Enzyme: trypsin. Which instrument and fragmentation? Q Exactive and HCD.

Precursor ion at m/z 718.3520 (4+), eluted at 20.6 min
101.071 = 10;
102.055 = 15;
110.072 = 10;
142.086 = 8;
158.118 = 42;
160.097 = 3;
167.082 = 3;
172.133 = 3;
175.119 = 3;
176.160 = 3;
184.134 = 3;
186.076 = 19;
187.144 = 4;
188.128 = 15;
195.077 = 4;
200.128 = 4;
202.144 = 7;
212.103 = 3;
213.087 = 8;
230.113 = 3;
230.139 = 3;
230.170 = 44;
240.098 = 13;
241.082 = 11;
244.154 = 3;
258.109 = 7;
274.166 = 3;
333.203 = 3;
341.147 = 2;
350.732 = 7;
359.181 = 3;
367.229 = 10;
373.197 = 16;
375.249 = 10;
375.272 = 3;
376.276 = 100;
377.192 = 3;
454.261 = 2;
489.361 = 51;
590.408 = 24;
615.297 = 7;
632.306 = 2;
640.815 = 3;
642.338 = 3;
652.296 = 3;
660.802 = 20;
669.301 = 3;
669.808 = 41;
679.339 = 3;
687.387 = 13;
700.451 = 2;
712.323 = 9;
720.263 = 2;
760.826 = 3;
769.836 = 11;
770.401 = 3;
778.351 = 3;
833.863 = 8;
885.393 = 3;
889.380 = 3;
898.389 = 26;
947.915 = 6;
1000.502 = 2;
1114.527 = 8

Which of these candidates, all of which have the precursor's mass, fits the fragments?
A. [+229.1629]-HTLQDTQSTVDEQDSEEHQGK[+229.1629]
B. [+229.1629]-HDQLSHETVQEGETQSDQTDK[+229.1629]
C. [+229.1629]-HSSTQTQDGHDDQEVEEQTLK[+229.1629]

It's C: [+229.1629]-HSSTQTQDGHDDQEVEEQTLK[+229.1629].

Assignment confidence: very high
Identified fragments: 376.276 [y(1)], 489.361 [y(2)], 230.170 [whole tag], 898.389 [b(14)^2], 590.408 [y(3)], 102.055 [immonium E], 240.098 [internal-QE-H2O], 769.836 [b(12)^2], 367.229 [b(1)], 101.071 [immonium Q], 110.072 [immonium H], 712.323 [b(11)^2], 833.863 [b(13)^2], 1114.527 [b(8)], 258.109 [internal-QE], 350.732 [y(4)-H2O^2], 947.915 [b(15)^2], 377.192 [b(5)-NH3^2], 889.380 [b(14)-H2O^2], 230.113 [internal-TQ], 212.103 [internal-TQ-H2O], 770.401 [b(5)], 642.338 [b(4)], 760.826 [b(12)-H2O^2], 454.261 [b(2)], 700.451 [y(4)-H2O]